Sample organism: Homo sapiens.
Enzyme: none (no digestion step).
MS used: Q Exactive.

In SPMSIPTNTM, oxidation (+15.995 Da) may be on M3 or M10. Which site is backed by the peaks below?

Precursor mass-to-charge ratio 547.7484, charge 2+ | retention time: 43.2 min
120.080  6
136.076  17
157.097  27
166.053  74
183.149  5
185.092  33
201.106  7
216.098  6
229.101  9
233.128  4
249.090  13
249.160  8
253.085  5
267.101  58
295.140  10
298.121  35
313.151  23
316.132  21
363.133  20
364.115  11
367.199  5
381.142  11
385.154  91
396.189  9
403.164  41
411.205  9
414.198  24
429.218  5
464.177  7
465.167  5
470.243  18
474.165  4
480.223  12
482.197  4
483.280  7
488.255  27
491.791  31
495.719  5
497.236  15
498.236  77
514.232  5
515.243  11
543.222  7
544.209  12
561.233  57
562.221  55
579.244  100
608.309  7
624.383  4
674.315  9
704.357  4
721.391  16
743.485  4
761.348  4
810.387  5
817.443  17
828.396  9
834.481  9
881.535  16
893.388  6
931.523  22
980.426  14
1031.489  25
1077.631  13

There is a fit between y1 at 166.053, y2 at 267.101 and y5 at 579.244 and M10, and none between y1 at 166.053, y2 at 267.101 and y5 at 579.244 and M3. SPMSIPTNTM[+15.9949], modified at M10.

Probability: 0.99
Annotation:
- 579.24: y5
- 385.15: b4-H2O
- 498.24: b5-H2O
- 166.05: y1
- 267.10: y2
- 561.23: y5-H2O
- 562.22: y5-NH3
- 403.16: b4
- 298.12: b3-H2O
- 185.09: b2
- 157.10: a2
- 414.20: int. PTNT
- 313.15: int. PTN
- 316.13: b3
- 363.13: y3-H2O
- 249.09: y2-H2O
- 515.24: y5-CH4SO
- 364.12: y3-NH3
- 381.14: y3
- 295.14: int. PTN-H2O
- 229.10: int. PM
- 828.40: b8
- 674.32: y6-H2O
- 201.11: int. PM-CO
- 464.18: y4-H2O
- 216.10: int. TN
- 810.39: b8-H2O
- 465.17: y4-NH3
- 429.22: int. PMSI
- 761.35: y7-H2O